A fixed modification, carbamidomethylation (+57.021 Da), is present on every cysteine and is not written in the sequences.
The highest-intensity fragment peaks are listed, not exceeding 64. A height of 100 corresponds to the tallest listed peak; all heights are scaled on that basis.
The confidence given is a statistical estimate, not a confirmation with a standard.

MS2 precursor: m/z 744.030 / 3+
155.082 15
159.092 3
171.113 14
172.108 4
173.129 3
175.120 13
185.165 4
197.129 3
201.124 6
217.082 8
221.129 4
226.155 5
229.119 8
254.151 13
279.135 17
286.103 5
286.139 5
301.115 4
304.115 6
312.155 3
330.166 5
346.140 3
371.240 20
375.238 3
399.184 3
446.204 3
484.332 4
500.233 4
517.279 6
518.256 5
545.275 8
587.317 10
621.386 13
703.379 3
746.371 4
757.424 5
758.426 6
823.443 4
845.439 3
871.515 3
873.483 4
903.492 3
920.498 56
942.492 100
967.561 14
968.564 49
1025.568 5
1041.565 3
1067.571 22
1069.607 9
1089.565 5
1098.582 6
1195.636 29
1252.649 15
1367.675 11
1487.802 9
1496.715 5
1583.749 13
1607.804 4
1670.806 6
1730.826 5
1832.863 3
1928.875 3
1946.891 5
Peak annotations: 175.12: y1+ +R, 371.24: y3+ +PV, 484.33: y4+ +L, 621.39: y5+ +H, 823.44: y7+ +SD, 920.50: y8+ +P, 1067.57: y9+ +F, 1195.64: y10+ +Q, 1252.65: y11+ +G, 1367.68: y12+ +D, 1496.72: y13+ +E, 1583.75: y14+ +S, 1730.83: y15+ +F, 1946.89: y17+ +DT, 171.11: b2+ +AV, 1928.88: y17-H2O+, 301.12: int DGQ, 312.16: int IDT-H2O, 330.17: int IDT
Leading candidate: AVIDTFSEDGQFPSDHLPVR
Estimated confidence: 99%
Modified residues: none; Formula: C99H148N26O33; Calculated mass: 2229.0702 Da; Matched intensity: 38%; Backbone bonds with an ion: 15 of 19; Source protein: Endonuclease/Exonuclease/phosphatase family protein (SRIMR7_36410, A0ABY3ZBU9); Taxon: Streptomyces rimosus

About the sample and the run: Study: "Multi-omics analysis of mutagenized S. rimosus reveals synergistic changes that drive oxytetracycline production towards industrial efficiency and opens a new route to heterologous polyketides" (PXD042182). Organism(s): Streptomyces rimosus subsp. rimosus. Enzymatic digestion was performed using trypsin. Source instrument: Q Exactive HF. The peak lists were processed by MaxQuant, which moves fragments of known charge to their 1+ m/z.